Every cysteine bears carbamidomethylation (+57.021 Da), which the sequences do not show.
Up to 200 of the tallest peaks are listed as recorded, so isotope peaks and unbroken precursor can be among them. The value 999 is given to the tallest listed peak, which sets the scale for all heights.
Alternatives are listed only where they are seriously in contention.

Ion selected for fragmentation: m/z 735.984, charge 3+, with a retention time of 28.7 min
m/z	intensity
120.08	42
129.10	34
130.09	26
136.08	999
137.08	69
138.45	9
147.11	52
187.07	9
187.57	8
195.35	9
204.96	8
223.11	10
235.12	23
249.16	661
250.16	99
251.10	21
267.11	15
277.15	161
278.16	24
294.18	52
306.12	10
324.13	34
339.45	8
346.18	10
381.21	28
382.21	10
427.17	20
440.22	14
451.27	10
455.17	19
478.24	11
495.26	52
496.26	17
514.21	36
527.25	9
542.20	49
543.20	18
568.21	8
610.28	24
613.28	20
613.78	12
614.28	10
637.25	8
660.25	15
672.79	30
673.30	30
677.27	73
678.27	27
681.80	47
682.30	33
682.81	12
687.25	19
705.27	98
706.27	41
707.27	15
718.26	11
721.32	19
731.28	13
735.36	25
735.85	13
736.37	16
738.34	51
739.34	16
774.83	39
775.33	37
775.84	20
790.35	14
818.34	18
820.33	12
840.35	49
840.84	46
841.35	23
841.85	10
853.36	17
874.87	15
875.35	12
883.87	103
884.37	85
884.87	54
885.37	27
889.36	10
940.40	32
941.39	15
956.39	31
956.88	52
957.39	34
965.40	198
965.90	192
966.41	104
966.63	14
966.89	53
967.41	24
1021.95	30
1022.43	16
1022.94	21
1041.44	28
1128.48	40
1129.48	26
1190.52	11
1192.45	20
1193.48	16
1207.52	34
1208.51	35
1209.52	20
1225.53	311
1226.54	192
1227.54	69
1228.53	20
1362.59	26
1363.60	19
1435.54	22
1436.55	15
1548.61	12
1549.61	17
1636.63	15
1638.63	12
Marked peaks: [(147.11, "y1 +K"), (294.18, "y2 +F"), (381.21, "y3 +S"), (495.26, "y4 +N"), (610.28, "y5 +D"), (738.34, "y6 +Q"), (853.36, "y7 +D"), (940.40, "y8 +S"), (1041.44, "y9 +T"), (1128.48, "y10 +S"), (1225.53, "y11 +P"), (613.28, "y11++"), (1362.59, "y12 +H"), (681.80, "y12++"), (774.83, "y14++ +GE"), (840.35, "y15++ +M"), (883.87, "y16++ +S"), (965.40, "y17++ +Y"), (1021.95, "y18++ +L"), (277.15, "b2 +YL"), (440.22, "b3 +Y"), (527.25, "b4 +S"), (956.88, "b17++"), (129.10, "y1-H2O"), (130.09, "y1-NH3"), (478.24, "y4-NH3"), (721.32, "y6-NH3"), (1207.52, "y11-H2O"), (1208.51, "y11-NH3"), (672.79, "y12-H2O++"), (673.30, "y12-NH3++"), (874.87, "y16-H2O++"), (875.35, "y16-NH3++"), (956.39, "y17-H2O++"), (249.16, "a2"), (187.07, "internal GE"), (223.11, "internal YS-CO"), (235.12, "internal HP"), (251.10, "internal YS"), (267.11, "internal EH"), (306.12, "internal GEH-H2O"), (324.13, "internal GEH"), (455.17, "internal MGEH"), (120.08, "imm F"), (136.08, "imm Y"), (137.08, "imm Y M+1"), (250.16, "a2 M+1"), (278.16, "b2 M+1"), (382.21, "y3 M+1"), (496.26, "y4 M+1"), (613.78, "y11++ M+1"), (614.28, "y11++ M+2"), (682.30, "y12++ M+1"), (682.81, "y12++ M+2"), (739.34, "y6 M+1"), (840.84, "y15++ M+1"), (884.37, "y16++ M+1"), (884.87, "y16++ M+2"), (885.37, "y16++ M+3"), (957.39, "b17++ M+1"), (965.90, "y17++ M+1"), (966.41, "y17++ M+2"), (1129.48, "y10 M+1"), (1209.52, "y11-NH3 M+1"), (1226.54, "y11 M+1"), (1227.54, "y11 M+2"), (1228.53, "y11 M+3"), (1363.60, "y12 M+1")]
Interpretation: YLYSMGEHPSTSDQDNSFK
Confidence: 0.99
Mods: none; Chemical formula: C95H136N24O35S; Theoretical neutral mass: 2204.9321 Da; Matched intensity: 83%; Bond coverage: 17 of 18; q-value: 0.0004; Protein: Outer membrane protein assembly factor BamA (bamA, P0A942); Residues: 548-566; Species: Escherichia coli; Residues the ladder does not order: G6-E7

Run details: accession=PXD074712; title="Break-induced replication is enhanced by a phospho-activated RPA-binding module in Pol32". Organisms in this study: Escherichia coli and Saccharomyces cerevisiae. Sample details: material: recombinant Trx-Pol32 RBM (aa 248-264) fusion protein expressed in E. coli; treatment: in vitro kinase reaction with TAP-tagged Cka2. Protease for the digest: trypsin. The instrument was Orbitrap Exploris 480, and the fragmentation method was HCD.